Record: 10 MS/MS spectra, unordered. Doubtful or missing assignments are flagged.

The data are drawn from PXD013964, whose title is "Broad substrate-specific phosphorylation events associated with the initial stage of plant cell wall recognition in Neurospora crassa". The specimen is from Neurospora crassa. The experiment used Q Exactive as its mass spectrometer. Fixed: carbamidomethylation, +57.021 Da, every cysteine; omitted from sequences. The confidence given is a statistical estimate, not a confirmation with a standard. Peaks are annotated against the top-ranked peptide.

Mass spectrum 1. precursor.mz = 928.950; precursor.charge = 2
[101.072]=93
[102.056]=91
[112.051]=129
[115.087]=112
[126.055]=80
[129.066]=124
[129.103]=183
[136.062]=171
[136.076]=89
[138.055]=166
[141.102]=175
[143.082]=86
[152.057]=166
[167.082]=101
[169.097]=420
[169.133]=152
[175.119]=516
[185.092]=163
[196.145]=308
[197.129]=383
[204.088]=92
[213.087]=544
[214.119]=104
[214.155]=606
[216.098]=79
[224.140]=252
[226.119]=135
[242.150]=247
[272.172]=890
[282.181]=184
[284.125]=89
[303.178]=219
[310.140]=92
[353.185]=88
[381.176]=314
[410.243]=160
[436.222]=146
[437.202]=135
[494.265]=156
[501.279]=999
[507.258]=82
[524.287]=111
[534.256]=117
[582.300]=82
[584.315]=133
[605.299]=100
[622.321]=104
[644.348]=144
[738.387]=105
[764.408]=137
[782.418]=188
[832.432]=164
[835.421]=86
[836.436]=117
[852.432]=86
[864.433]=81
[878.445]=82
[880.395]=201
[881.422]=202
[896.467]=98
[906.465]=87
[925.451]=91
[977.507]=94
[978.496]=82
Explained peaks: 101.072 (a1), 175.119 (y1), 214.155 (a2), 224.140 (b2-H2O), 242.150 (b2), 282.181 (internal PAL), 284.125 (internal DPA), 303.178 (y2), 310.140 (internal PDP), 381.176 (internal PDPA), 410.243 (internal PALQ), 436.222 (b4-H2O), 437.202 (b4-NH3), 494.265 (internal PDPAL), 501.279 (y4), 524.287 (internal PALQN), 534.256 (b5-NH3), 584.315 (y5-H3PO4), 605.299 (b6-NH3), 622.321 (b6), 782.418 (y7-H3PO4), 880.395 (y7), 896.467 (y8-H3PO4), 977.507 (b9), 978.496 (b9 M+1)
Possible sequences:
1) QLPDPALQNPTT[+79.9663]PTQR (confidence 95%)

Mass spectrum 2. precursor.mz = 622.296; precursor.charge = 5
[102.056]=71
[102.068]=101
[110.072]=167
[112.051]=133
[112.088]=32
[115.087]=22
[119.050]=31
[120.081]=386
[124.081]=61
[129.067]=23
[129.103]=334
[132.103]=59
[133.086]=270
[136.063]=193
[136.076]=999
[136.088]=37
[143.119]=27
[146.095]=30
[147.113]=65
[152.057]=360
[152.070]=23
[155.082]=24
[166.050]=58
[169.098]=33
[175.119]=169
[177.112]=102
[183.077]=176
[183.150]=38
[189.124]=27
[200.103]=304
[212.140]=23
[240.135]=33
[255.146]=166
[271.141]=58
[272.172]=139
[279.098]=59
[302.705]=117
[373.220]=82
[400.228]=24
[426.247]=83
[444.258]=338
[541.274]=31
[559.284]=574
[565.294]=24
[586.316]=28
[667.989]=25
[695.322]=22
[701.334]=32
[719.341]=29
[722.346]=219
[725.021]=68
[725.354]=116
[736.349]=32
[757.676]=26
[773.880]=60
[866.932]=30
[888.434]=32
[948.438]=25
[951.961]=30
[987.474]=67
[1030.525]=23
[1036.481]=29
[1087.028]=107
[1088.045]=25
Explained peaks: none
Possible sequences: unidentified

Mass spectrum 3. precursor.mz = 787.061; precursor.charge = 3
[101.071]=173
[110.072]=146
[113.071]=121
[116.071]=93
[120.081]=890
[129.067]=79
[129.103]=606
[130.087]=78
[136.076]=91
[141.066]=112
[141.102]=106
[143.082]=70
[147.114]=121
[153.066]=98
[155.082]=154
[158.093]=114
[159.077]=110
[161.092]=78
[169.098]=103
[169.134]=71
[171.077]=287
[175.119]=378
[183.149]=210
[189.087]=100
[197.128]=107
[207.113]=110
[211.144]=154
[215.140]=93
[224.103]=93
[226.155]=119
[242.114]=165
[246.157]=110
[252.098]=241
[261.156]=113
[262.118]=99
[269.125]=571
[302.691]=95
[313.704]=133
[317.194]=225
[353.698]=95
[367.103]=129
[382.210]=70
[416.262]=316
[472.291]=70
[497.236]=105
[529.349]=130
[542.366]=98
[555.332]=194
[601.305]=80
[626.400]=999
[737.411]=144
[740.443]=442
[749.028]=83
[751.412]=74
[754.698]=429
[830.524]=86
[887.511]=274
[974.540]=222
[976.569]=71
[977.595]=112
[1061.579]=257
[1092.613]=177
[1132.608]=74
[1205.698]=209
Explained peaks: 120.081 (F immonium), 141.066 (internal SA-H2O), 143.082 (internal AA), 158.093 (y1-NH3), 159.077 (internal SA), 161.092 (internal TS-CO), 169.134 (internal PV-CO), 171.077 (internal TS-H2O), 175.119 (y1), 183.149 (internal PI-CO), 189.087 (internal TS), 197.128 (internal PV), 211.144 (internal PI), 226.155 (b2), 246.157 (y2), 262.118 (internal FN), 313.704 (y6++), 317.194 (y3), 416.262 (y4), 472.291 (b4), 529.349 (y5), 555.332 (b5-H3PO4), 626.400 (y6), 740.443 (y7), 887.511 (y8), 974.540 (y9), 1061.579 (y10), 1132.608 (y11)
Possible sequences:
1) KPVFT[+79.9663]PTTSTSASSFNPIVAAR (confidence 60%)
2) KPVFTPTTSTS[+79.9663]ASSFNPIVAAR (confidence 10%)
3) KPVFTPTTS[+79.9663]TSASSFNPIVAAR (confidence 10%)
4) anything else (confidence 20%)

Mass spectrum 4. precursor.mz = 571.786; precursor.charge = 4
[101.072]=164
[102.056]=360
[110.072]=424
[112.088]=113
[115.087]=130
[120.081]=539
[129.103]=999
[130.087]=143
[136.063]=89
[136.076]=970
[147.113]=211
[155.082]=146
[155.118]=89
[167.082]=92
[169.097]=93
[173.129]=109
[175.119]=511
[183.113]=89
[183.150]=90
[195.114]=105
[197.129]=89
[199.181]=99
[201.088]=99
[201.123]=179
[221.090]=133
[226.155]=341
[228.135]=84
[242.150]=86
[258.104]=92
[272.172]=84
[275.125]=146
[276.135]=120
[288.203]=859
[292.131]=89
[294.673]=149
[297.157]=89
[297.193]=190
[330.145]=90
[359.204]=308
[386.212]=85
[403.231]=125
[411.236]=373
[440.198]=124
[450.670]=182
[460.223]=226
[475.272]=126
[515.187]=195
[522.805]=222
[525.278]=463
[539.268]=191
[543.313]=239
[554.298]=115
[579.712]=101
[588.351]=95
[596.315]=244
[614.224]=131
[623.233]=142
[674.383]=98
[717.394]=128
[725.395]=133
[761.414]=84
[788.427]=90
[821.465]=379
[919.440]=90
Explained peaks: none
Possible sequences: no confident match

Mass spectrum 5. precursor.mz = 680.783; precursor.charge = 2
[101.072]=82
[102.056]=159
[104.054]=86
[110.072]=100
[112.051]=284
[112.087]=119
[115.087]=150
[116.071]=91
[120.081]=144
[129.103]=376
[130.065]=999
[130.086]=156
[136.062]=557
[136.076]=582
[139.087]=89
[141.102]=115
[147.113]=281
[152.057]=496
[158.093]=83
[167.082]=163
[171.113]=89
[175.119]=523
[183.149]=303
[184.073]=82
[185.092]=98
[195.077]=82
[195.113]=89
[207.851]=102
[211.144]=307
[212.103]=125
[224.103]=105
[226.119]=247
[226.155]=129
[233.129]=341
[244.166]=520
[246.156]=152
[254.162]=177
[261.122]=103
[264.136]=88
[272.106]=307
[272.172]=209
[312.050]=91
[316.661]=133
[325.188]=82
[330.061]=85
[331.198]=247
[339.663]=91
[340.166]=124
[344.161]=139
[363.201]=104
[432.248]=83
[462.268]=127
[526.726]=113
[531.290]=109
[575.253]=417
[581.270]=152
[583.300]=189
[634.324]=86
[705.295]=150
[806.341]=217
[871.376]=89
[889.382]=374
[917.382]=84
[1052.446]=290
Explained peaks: 112.087 (R-NH3 immonium), 136.076 (Y immonium), 158.093 (y1-NH3), 175.119 (y1), 183.149 (a2), 211.144 (b2), 363.201 (y3), 462.268 (y4), 526.726 (y8-H3PO4++), 575.253 (y9-H3PO4++), 705.295 (y5), 806.341 (y6), 889.382 (y7-H3PO4), 1052.446 (y8-H3PO4)
Possible sequences:
1) LPYT[+79.9663]TY[+79.9663]VSTR (confidence 75%)
2) LPYT[+79.9663]T[+79.9663]YVSTR (confidence 20%)

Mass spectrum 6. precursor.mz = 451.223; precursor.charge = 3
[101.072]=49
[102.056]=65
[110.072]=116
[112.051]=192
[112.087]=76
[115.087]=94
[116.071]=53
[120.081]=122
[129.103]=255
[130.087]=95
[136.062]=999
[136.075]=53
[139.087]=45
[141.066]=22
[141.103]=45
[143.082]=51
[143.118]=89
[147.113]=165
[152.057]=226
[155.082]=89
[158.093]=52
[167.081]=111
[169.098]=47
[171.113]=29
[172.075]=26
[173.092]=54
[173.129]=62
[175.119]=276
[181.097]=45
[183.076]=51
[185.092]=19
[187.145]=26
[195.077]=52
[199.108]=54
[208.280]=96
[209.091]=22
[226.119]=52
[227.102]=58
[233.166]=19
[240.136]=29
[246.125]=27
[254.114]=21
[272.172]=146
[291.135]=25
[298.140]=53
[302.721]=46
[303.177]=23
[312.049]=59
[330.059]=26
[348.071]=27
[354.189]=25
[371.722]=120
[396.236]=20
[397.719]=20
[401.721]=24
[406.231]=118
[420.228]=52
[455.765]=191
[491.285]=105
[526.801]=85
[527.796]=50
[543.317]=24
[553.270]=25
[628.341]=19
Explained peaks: none
Possible sequences: no reliable match

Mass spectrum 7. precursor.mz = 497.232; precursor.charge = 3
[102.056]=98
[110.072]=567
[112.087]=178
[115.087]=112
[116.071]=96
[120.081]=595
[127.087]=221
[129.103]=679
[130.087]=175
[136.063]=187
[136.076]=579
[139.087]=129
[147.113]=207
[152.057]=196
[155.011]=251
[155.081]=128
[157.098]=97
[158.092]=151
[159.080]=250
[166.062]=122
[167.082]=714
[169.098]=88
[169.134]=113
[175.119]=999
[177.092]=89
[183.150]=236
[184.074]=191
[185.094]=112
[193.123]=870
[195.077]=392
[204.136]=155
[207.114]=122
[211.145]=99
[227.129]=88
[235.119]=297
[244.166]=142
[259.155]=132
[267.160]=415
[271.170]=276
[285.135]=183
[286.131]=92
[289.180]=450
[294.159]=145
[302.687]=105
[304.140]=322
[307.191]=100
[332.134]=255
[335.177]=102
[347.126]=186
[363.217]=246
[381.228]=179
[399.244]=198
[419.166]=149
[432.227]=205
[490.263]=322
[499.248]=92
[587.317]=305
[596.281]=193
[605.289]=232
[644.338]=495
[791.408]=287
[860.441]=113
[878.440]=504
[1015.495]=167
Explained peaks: 110.072 (H immonium), 112.087 (R-NH3 immonium), 120.081 (F immonium), 158.092 (y1-NH3), 175.119 (y1), 183.150 (a2), 211.145 (b2), 294.159 (y5++), 490.263 (y4), 499.248 (y9-H2O++), 587.317 (y5), 644.338 (y6), 791.408 (y7), 878.440 (y8), 1015.495 (y9)
Possible sequences:
1) IPS[+79.9663]PHSFGPSLDR (confidence 95%)

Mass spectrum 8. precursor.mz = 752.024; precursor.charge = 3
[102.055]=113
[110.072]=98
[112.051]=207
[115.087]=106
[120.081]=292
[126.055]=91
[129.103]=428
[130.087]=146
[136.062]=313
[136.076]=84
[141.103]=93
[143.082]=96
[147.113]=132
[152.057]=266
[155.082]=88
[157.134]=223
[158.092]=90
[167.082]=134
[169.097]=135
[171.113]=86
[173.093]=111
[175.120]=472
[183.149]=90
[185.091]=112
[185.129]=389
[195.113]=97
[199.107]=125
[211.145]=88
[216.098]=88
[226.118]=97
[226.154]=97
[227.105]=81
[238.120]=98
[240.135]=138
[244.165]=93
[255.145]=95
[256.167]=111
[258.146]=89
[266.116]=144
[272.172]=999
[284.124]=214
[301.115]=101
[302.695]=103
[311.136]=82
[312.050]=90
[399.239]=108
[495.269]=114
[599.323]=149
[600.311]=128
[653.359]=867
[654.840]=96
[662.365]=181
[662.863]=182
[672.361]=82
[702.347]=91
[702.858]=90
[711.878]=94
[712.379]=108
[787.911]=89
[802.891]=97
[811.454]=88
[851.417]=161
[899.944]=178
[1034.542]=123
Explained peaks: none
Possible sequences: no confident match

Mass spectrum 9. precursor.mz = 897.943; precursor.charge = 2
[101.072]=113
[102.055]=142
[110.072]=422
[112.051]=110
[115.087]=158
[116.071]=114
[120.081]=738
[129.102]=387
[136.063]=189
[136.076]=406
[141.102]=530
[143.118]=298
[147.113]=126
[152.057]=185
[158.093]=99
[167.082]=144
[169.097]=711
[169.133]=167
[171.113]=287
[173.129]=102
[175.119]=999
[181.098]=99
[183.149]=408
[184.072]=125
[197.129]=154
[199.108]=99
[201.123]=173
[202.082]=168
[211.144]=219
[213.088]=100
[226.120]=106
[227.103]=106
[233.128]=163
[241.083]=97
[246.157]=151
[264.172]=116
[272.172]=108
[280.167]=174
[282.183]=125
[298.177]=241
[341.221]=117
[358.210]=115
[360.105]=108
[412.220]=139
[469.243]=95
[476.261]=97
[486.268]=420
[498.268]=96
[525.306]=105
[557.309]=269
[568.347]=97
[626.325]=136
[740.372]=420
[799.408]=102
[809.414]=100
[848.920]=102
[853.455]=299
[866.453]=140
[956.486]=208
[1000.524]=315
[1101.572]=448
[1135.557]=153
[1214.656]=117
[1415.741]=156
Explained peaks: 120.081 (F immonium), 141.102 (a2), 158.093 (y1-NH3), 169.097 (b2), 169.133 (internal PV-CO), 173.129 (internal LS-CO), 175.119 (y1), 183.149 (internal PL-CO), 184.072 (internal SN-H2O), 197.129 (internal PV), 201.123 (internal LS), 202.082 (internal SN), 211.144 (internal PL), 264.172 (b3-H2O), 280.167 (internal PLS-H2O), 282.183 (b3), 298.177 (internal PLS), 412.220 (internal PLSN), 469.243 (y4-NH3), 486.268 (y4), 525.306 (internal PLSNL), 557.309 (y5), 626.325 (y6-H3PO4), 740.372 (y7-H3PO4), 853.455 (y8-H3PO4), 1000.524 (y9-H3PO4), 1101.572 (y10-H3PO4), 1214.656 (y11-H3PO4), 1415.741 (y13-H3PO4)
Possible sequences:
1) APLSNLTFINS[+79.9663]APVDR (confidence 99%)

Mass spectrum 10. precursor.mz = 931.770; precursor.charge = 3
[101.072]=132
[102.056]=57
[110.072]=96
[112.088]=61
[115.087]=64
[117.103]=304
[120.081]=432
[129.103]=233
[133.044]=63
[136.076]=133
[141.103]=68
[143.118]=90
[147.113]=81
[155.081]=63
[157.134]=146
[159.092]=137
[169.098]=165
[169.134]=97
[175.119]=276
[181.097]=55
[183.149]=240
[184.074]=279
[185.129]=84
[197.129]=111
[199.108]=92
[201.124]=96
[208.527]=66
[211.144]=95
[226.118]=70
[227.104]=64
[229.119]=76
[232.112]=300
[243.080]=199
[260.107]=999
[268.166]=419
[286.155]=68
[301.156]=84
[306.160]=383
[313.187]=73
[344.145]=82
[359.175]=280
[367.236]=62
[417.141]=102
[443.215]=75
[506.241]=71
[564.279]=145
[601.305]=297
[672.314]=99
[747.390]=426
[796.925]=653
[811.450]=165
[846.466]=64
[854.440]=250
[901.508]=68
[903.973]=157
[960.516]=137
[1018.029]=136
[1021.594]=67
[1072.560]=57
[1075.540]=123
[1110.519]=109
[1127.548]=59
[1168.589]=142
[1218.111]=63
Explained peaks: 102.056 (E immonium), 112.088 (R-NH3 immonium), 133.044 (C(cam) immonium), 141.103 (internal AP-CO), 159.092 (W immonium), 169.098 (internal AP), 169.134 (internal VP-CO), 175.119 (y1), 197.129 (internal VP), 201.124 (internal DL-CO), 229.119 (internal DL), 232.112 (a2), 260.107 (b2), 268.166 (internal PVA), 286.155 (internal VW), 306.160 (y2), 344.145 (internal DDL), 359.175 (b3), 367.236 (internal VPVA), 417.141 (internal WDD), 443.215 (internal DDLV), 506.241 (y4), 564.279 (y10-H3PO4++), 672.314 (y6-H3PO4), 747.390 (y14-H3PO4++), 796.925 (y15-H3PO4++), 854.440 (y16-H3PO4++), 903.973 (y17-H3PO4++), 960.516 (y18-H3PO4++), 1018.029 (y19-H3PO4++), 1075.540 (y20-H3PO4++), 1127.548 (y10-H3PO4), 1168.589 (y21-H3PO4++), 1218.111 (y22-H3PO4++)
Possible sequences:
1) VCVWDDLVDVPVAVPMRAPS[+79.9663]AEMR with an M+1 precursor (confidence 99%)